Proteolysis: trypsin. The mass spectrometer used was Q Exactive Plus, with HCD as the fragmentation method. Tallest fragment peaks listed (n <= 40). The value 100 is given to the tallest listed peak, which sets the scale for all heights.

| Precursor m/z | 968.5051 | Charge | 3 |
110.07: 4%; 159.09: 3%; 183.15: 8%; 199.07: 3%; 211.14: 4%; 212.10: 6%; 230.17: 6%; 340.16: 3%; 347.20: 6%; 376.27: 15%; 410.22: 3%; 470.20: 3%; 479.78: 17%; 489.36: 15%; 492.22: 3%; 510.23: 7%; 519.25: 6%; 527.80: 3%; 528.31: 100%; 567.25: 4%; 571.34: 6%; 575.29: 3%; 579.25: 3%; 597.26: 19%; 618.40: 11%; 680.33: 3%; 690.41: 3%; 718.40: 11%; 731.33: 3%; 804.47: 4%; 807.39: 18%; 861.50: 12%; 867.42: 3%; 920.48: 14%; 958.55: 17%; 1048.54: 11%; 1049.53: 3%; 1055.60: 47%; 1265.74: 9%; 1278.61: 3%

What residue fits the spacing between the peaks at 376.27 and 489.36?
Spacing 113.09 -> leucine or isoleucine (L/I), residue mass 113.08.

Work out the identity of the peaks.
110.07 -> immonium H | 159.09 -> immonium W | 183.15 -> int. PL-28 | 211.14 -> int. PL | 230.17 -> whole tag | 376.27 -> y1 | 470.20 -> int. PGWE | 479.78 -> y6(2+) | 489.36 -> y2 | 492.22 -> b5-18 | 510.23 -> b5 | 528.31 -> y7(2+) | 567.25 -> int. PPGWE | 575.29 -> b11(2+) | 579.25 -> b6-18 | 597.26 -> b6 | 618.40 -> y3 | 680.33 -> int. PPGWEI | 804.47 -> y4 | 807.39 -> b8 | 861.50 -> y5 | 920.48 -> b9 | 958.55 -> y6 | 1048.54 -> b10 | 1055.60 -> y7 | 1265.74 -> y9

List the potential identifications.
(+42.01)-SAATHSPLLQTESGSEPLPPGWEIK(+229.16)
Confidence in the match: 99%
Not ruled out: none in contention

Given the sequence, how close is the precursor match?
Theoretical m/z 968.5045; mass error +0.7 ppm.

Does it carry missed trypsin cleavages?
No missed sites.

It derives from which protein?
BAG cochaperone 3 (BAG3, A0A8V0X9C2), residues 2 to 26; the same sequence is also encoded elsewhere (other genes: 1).

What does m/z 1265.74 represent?
m/z 1265.74 is assigned as y9, that is, the last 9 residues (PLPPGWEIK), charge 1+.